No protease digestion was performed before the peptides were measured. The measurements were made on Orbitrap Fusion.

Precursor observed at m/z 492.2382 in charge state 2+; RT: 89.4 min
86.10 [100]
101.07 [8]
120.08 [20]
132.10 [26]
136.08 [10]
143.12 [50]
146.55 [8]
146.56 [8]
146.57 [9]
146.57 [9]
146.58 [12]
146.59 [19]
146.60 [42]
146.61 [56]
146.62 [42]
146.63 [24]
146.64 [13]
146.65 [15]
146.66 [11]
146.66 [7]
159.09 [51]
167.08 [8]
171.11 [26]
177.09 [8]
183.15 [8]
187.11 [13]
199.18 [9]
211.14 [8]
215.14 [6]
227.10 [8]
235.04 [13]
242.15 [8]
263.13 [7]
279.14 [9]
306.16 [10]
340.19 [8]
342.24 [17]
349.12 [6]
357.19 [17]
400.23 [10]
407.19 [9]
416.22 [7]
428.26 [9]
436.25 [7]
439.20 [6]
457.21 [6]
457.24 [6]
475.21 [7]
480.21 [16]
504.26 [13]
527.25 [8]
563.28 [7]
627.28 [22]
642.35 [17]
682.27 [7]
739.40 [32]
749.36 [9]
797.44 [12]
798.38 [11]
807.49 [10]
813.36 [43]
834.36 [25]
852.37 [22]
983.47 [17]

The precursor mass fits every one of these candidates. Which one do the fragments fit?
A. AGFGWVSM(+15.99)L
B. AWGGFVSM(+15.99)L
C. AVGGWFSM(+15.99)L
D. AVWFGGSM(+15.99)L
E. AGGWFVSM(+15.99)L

D, that is, AVWFGGSM(+15.99)L. b and y ions that find a matching peak: 3 for A, 3 for B, 5 for C, 9 for D and 4 for E.

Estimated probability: 99%
Fragment ions:
- 86.10: immonium L/I
- 120.08: immonium F
- 132.10: y1+
- 143.12: a2+
- 159.09: immonium W
- 171.11: b2+
- 215.14: y2-CH4SO+
- 279.14: y2+
- 349.12: int. GGSM(+15.99)
- 357.19: b3+
- 416.22: y5-CH4SO+
- 480.21: y5+
- 504.26: b4+
- 563.28: y6-CH4SO+
- 627.28: y6+
- 749.36: y7-CH4SO+
- 813.36: y7+
- 834.36: b8-H2O+
- 852.37: b8+
- 983.47: precursor+